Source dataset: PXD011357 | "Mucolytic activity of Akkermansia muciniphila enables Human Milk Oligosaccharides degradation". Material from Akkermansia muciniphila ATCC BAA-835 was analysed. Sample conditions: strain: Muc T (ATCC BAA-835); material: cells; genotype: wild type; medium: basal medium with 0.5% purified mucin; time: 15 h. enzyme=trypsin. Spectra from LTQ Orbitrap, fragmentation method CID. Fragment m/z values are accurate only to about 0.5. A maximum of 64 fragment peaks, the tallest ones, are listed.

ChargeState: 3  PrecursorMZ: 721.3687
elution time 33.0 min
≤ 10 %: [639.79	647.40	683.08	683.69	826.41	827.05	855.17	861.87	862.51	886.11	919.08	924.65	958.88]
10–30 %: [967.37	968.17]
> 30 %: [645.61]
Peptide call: DIPNAGDEALKNLDHDGVIR
Conf.: fairly high
Close rivals: none close
Precursor error: +3.7 ppm
Intensity explained: 73%
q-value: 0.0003
Protein match: DNA-directed RNA polymerase subunit beta (rpoB, B2UQY2)
Precursor neutral mass: 2161.084 Da
Order not shown by the fragments: D1-I2, N4-A5, G6-R20
Ion assignments: 645.61 -> y18^3, 826.41 -> y15^2, 919.08 -> y17^2, 967.37 -> y18^2